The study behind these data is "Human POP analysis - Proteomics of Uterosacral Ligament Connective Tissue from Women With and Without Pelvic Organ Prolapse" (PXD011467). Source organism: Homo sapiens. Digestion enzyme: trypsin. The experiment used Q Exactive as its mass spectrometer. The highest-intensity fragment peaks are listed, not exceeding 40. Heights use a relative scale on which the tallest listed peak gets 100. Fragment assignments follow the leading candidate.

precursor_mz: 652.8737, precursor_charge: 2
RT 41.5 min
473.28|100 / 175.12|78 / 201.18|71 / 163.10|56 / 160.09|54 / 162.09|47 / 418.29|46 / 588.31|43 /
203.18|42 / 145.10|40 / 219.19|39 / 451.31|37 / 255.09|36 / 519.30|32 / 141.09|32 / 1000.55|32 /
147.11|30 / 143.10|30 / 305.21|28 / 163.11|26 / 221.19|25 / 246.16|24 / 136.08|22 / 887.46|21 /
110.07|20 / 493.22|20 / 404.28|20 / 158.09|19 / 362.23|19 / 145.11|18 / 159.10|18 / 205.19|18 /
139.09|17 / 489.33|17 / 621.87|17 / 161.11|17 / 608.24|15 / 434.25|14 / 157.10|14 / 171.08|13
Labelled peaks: 158.09 -> y1-17, 175.12 -> y1, 246.16 -> y2, 418.29 -> b1, 473.28 -> y5, 489.33 -> b2, 588.31 -> y6, 887.46 -> y9
Peptide matches:
1. [+304.2054]-LALDN[+0.9840]GGLAR (prob. 99%)
PTMs: an iTRAQ 8-plex tag on the N-terminus and deamidation on N5
Calculated monoisotopic mass: 1303.7403 Da
Error: -5.7 ppm
Cleavages seen: 6 of 9
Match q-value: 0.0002
Source protein: Inter-alpha-trypsin inhibitor heavy chain H4 (ITIH4, Q14624)
Residues: 429-438
Taxon: Homo sapiens
Observed mass: 1303.733 Da
Order taken from the database: L3-D4, G6-L8